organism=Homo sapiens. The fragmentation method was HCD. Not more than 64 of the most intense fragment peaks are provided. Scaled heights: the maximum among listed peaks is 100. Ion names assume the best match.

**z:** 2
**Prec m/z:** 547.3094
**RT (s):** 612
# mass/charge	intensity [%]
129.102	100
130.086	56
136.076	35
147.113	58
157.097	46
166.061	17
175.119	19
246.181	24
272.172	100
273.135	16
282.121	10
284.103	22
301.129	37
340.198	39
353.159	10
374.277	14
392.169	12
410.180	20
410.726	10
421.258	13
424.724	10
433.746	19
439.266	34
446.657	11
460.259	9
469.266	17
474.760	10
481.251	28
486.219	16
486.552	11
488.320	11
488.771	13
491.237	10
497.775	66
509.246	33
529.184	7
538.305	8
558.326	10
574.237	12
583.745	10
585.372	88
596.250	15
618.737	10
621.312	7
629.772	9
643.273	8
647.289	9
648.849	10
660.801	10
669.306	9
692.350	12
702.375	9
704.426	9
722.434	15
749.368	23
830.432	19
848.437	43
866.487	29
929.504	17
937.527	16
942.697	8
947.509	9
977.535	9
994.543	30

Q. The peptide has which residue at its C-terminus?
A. Lysine [K].

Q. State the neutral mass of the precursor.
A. 1092.604 Da, obtained as 2 × (m/z − 1.00728).

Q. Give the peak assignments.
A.
147.113  y1
246.181  y2
374.277  y3
488.320  y4
585.372  y5
722.434  y6
866.487  y8
433.746  y8++
937.527  y9
469.266  y9++
994.543  y10
497.775  y10++
157.097  b2
509.246  b6
848.437  b9
424.724  b9++
947.509  b10
130.086  y1-NH3
460.259  y9-H2O++
488.771  y10-H2O++
491.237  b6-H2O
830.432  b9-H2O
929.504  b10-H2O
129.102  a2
481.251  a6
538.305  parent-H2O++
282.121  internal GSH
340.198  internal PNK
353.159  internal AGSH
439.266  internal PNKV

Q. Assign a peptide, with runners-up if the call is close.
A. VGAGSHPNKVK
Match confidence: very high, 99%

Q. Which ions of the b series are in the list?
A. b2, b6, b9 and b10.

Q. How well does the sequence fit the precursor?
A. The calculated m/z is 547.3093, so the error is +0.2 ppm.